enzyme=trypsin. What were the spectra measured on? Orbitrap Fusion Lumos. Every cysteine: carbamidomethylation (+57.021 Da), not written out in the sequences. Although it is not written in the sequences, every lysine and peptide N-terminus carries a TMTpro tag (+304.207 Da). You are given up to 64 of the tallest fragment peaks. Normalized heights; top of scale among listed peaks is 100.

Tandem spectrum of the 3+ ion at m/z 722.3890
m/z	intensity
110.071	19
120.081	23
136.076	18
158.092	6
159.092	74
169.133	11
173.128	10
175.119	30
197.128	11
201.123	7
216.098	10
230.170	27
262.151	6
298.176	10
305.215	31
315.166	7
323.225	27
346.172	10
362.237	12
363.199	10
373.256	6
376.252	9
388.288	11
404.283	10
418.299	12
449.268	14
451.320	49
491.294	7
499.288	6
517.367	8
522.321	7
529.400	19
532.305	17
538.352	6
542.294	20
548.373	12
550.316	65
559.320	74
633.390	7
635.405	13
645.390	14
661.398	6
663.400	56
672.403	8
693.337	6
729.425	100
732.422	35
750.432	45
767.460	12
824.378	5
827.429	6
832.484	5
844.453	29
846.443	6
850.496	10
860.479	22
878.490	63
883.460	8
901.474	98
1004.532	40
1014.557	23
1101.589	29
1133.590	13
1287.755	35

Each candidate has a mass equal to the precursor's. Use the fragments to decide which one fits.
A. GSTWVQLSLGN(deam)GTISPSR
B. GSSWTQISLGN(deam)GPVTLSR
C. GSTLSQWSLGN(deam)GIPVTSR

Choice C, GSTLSQWSLGN(deam)GIPVTSR. For the b and y ions, the match counts are 6 for A, 10 for B and 16 for C.

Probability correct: 99%
Peak annotations: {"y(1)-NH3": 158.092, "immonium W": 159.092, "internal PV-CO": 169.133, "internal LS-CO": 173.128, "y(1)": 175.119, "internal PV": 197.128, "internal LS": 201.123, "internal SQ": 216.098, "y(2)": 262.151, "internal PVT": 298.176, "tag ion": 305.215, "y(3)-NH3": 346.172, "b(1)": 362.237, "y(3)": 363.199, "b(2)": 449.268, "a(3)": 522.321, "b(3)-H2O": 532.305, "y(5)-NH3": 542.294, "b(3)": 550.316, "y(5)": 559.320, "a(4)": 635.405, "b(4)-H2O": 645.390, "b(4)": 663.400, "y(6)": 672.403, "y(7)": 729.425, "b(5)-H2O": 732.422, "b(5)": 750.432, "y(8)-NH3": 827.429, "y(8)": 844.453, "a(6)": 850.496, "b(6)-H2O": 860.479, "b(6)": 878.490, "y(9)-H2O": 883.460, "y(9)": 901.474, "y(10)": 1014.557, "y(11)": 1101.589, "b(8)-H2O": 1133.590}